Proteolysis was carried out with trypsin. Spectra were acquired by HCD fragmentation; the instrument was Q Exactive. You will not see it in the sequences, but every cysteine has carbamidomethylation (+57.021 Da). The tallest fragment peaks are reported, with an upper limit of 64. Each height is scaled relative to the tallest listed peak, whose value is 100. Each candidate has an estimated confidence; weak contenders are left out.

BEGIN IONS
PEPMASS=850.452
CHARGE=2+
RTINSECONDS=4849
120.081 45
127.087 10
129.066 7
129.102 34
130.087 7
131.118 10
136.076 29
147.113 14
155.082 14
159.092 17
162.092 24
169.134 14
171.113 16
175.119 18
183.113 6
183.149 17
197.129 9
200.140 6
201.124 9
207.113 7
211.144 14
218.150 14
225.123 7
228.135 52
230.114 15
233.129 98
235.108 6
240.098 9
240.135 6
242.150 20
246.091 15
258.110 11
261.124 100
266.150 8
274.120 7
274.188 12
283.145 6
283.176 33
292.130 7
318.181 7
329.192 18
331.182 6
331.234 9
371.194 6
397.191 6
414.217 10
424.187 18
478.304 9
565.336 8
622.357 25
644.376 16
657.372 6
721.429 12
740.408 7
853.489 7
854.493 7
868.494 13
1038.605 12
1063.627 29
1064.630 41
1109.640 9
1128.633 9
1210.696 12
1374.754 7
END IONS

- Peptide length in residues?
  17 amino acid residues.

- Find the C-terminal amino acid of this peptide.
  It is lysine (K).

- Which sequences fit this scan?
  - LGGMMTAGLFVGSFLAK (99%)

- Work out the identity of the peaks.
  m/z 120.081: immonium F
m/z 129.102: y1-H2O
m/z 130.087: y1-NH3
m/z 147.113: y1
m/z 171.113: b2
m/z 200.140: a3
m/z 201.124: y2-NH3
m/z 218.150: y2
m/z 228.135: b3
m/z 230.114: int TAG
m/z 242.150: int AGL
m/z 246.091: int GGM
m/z 274.120: int GSF-H2O
m/z 292.130: int GSF
m/z 318.181: int GLF
m/z 331.234: y3
m/z 478.304: y4
m/z 565.336: y5
m/z 622.357: y6
m/z 721.429: y7
m/z 868.494: y8
m/z 1038.605: y10
m/z 1109.640: y11
m/z 1210.696: y12

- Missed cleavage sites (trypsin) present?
  Missed sites: 0.

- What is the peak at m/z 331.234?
  Ion y3 is the peak at m/z 331.234: the last 3 residues (LAK), charge 1+.

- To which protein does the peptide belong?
  Probable cytosol aminopeptidase (pepA, Q73QZ3), residues 417 to 433.

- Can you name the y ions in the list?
  y1, y2, y3, y4, y5, y6, y7, y8, y10, y11 and y12.